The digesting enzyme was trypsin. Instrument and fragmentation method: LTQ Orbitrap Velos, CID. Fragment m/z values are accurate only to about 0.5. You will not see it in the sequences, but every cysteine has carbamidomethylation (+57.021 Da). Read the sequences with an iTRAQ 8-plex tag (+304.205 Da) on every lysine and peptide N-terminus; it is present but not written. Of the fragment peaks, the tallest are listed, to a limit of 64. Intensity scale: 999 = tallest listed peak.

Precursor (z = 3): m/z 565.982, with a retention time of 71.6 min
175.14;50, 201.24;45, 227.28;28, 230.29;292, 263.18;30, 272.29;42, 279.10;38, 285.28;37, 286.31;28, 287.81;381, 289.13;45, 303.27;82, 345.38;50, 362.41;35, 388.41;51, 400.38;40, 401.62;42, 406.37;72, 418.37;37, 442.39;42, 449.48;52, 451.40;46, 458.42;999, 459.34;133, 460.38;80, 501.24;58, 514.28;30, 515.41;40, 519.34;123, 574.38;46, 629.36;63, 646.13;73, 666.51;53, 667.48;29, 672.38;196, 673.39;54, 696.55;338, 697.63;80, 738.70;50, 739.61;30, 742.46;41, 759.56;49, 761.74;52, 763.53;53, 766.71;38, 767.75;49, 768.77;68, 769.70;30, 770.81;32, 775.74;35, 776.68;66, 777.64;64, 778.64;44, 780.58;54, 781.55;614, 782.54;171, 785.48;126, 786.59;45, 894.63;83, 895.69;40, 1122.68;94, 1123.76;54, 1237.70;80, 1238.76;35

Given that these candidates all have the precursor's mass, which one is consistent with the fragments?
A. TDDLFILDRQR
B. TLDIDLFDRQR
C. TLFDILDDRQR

Answer: C (TLFDILDDRQR).

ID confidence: confident
Assigned peaks:
175.14 → y1
230.29 → y3++
285.28 → y2-H2O
287.81 → y4++
303.27 → y2
345.38 → y5++
406.37 → b1
458.42 → y7++
459.34 → y3
519.34 → b2
574.38 → y4
646.13 → y10++
666.51 → b3
667.48 → b3 iso1
672.38 → y5-NH3
673.39 → y5-NH3 iso1
763.53 → b4-H2O
781.55 → b4
782.54 → b4 iso1
785.48 → y6-NH3
786.59 → y6-NH3 iso1
894.63 → b5
895.69 → b5 iso1
1122.68 → b7
1123.76 → b7 iso1
1237.70 → b8
1238.76 → b8 iso1